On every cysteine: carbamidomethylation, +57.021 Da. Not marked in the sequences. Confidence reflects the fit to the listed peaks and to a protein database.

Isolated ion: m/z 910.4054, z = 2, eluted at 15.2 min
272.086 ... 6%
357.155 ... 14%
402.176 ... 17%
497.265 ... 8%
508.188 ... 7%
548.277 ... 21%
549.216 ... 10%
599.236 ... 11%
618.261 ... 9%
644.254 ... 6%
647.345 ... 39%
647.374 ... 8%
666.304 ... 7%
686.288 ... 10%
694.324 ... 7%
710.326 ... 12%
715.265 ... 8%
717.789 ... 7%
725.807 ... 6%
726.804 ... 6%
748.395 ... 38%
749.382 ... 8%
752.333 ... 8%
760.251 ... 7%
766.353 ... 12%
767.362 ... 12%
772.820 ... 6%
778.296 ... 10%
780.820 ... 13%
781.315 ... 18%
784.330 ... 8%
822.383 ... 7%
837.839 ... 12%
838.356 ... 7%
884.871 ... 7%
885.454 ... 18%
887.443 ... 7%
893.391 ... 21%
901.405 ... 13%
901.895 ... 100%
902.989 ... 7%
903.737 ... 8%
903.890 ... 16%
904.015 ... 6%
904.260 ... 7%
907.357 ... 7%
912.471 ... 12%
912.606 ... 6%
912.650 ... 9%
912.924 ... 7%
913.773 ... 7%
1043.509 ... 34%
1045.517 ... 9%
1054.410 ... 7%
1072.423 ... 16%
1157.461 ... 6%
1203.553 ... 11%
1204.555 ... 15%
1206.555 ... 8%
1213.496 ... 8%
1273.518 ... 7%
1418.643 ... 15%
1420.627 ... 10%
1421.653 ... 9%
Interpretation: CQISQCGTHTVCQLK (very high)
Mods: only the fixed ones | Chemical formula: C72H122N24O25S3 | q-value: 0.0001 | Observed mass: 1818.796 Da | Peptide ends: one end was not made by the enzyme | Order not shown by the fragments: C1-Q2, G7-T8, C12-Q13, L14-K15
Explained peaks:
272.086 ... 6% [unassigned]
357.155 ... 14% [unassigned]
402.176 ... 17% [b3]
497.265 ... 8% [unassigned]
508.188 ... 7% [unassigned]
548.277 ... 21% [y4]
549.216 ... 10% [unassigned]
599.236 ... 11% [unassigned]
618.261 ... 9% [unassigned]
644.254 ... 6% [unassigned]
647.345 ... 39% [y5]
647.374 ... 8% [unassigned]
666.304 ... 7% [y11^2]
686.288 ... 10% [unassigned]
694.324 ... 7% [unassigned]
710.326 ... 12% [unassigned]
715.265 ... 8% [unassigned]
717.789 ... 7% [unassigned]
725.807 ... 6% [unassigned]
726.804 ... 6% [unassigned]
748.395 ... 38% [y6]
749.382 ... 8% [unassigned]
752.333 ... 8% [unassigned]
760.251 ... 7% [unassigned]
766.353 ... 12% [y13^2]
767.362 ... 12% [unassigned]
772.820 ... 6% [unassigned]
778.296 ... 10% [unassigned]
780.820 ... 13% [b13^2]
781.315 ... 18% [unassigned]
784.330 ... 8% [unassigned]
822.383 ... 7% [unassigned]
837.839 ... 12% [unassigned]
838.356 ... 7% [unassigned]
884.871 ... 7% [unassigned]
885.454 ... 18% [y7]
887.443 ... 7% [unassigned]
893.391 ... 21% [unassigned]
901.405 ... 13% [p-18^2]
901.895 ... 100% [p-17^2]
902.989 ... 7% [unassigned]
903.737 ... 8% [unassigned]
903.890 ... 16% [unassigned]
904.015 ... 6% [unassigned]
904.260 ... 7% [unassigned]
907.357 ... 7% [unassigned]
912.471 ... 12% [unassigned]
912.606 ... 6% [unassigned]
912.650 ... 9% [unassigned]
912.924 ... 7% [unassigned]
913.773 ... 7% [unassigned]
1043.509 ... 34% [y9]
1045.517 ... 9% [unassigned]
1054.410 ... 7% [b9-18]
1072.423 ... 16% [b9]
1157.461 ... 6% [unassigned]
1203.553 ... 11% [y10]
1204.555 ... 15% [y10+i]
1206.555 ... 8% [unassigned]
1213.496 ... 8% [unassigned]
1273.518 ... 7% [unassigned]
1418.643 ... 15% [y12]
1420.627 ... 10% [unassigned]
1421.653 ... 9% [unassigned]

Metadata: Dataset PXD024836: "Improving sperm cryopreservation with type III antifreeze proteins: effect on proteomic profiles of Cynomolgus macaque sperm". The sample: organism: Macaca fascicularis; material: sperm. The peptides result from digestion with trypsin. MS instrument: timsTOF Pro.